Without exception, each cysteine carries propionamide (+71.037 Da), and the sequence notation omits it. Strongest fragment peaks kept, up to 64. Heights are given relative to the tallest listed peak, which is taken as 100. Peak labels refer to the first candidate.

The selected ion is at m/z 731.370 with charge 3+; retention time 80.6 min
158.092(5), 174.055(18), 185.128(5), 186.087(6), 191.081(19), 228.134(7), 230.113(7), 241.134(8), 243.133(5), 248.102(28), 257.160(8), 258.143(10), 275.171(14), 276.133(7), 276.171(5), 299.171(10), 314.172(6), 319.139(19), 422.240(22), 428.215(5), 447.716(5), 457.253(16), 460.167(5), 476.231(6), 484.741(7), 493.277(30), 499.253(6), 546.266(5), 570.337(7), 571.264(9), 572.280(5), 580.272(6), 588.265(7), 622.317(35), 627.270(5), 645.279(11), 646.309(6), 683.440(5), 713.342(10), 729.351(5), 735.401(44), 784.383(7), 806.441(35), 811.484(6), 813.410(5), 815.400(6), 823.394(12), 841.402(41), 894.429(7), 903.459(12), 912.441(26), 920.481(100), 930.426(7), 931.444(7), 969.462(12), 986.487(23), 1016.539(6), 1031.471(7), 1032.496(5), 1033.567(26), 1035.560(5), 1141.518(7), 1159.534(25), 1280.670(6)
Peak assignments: y2 (275.171), y3 (422.240), y4 (493.277), y5 (622.317), y6 (735.401), y7 (806.441), y8 (920.481), y9 (1033.567), y11 (1280.670), b3 (230.113), b5 (460.167), b6 (588.265), b7 (645.279), b9 (841.402), b10 (912.441), b11 (969.462), b12 (1159.534), b12²⁺ (580.272), b15²⁺ (729.351), y2-H2O (257.160), y2-NH3 (258.143), y8-NH3 (903.459), y9-NH3 (1016.539), b7-H2O (627.270), b9-H2O (823.394), b10-H2O (894.429), b10-H2O²⁺ (447.716), b11-H2O²⁺ (476.231), b12-H2O (1141.518), b12-H2O²⁺ (571.264), a9 (813.410), internal-NA-CO (158.092), internal-AL (185.128), internal-NA (186.087), internal-IN (228.134), internal-LE (243.133), internal-GW(+3.99) (248.102), internal-FQ (276.133), internal-INA (299.171), internal-ALE (314.172), internal-AGW(+3.99) (319.139), internal-NALE (428.215)
Candidate: GATDDKGPVAGW(+3.99)INALEAFQK (high, 90%)
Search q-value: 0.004 | Protein: Cytosolic non-specific dipeptidase (CNDP2, Q3ZC84) | Protein positions: 129-149 | Taxon: Bos taurus | Neutral mass: 2191.088 Da | Stretches of unproven order: G1-T3, P8-V9, Q20-K21

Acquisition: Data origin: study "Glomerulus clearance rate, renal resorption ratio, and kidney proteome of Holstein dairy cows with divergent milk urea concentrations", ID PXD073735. The sample was obtained from Bos taurus. Recorded for this sample: strain: German Holstein; material: kidney cortex and medulla; medium: total mixed ration, 15% crude protein. The enzyme used for digestion was trypsin. These spectra were measured on Q Exactive HF.